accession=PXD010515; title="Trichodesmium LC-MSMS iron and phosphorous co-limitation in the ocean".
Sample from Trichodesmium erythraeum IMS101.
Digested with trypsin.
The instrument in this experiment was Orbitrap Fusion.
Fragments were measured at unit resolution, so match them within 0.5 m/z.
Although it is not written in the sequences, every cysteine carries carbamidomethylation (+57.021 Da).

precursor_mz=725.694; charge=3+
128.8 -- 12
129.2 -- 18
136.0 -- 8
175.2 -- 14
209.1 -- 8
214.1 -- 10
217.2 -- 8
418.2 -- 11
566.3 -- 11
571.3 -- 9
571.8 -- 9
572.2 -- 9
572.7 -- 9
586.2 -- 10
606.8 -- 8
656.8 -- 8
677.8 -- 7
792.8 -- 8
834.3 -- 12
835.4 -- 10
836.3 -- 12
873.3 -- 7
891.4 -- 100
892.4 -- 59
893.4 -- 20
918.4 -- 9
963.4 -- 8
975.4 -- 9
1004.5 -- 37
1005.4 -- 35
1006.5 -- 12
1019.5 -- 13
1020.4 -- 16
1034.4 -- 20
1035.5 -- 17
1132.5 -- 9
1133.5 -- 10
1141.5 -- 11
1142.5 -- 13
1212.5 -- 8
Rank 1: KVNYTIEDAHIGSSLEQDR [0.99]
Share of listed intensity explained: 56%
Bond coverage: 8 of 18
Observed mass: 2174.060 Da
Explained peaks:
ion	m/z
Imm-Y	136.0
y1	175.2
y3	418.2
y10²⁺	571.3
b10²⁺	586.2
y11²⁺	606.8
y7	834.3
y15²⁺	836.3
y8-H2O	873.3
y8	891.4
y8 iso1	892.4
b8	963.4
y9	1004.5
b9	1034.4
b9 iso1	1035.5
y10	1141.5
y11	1212.5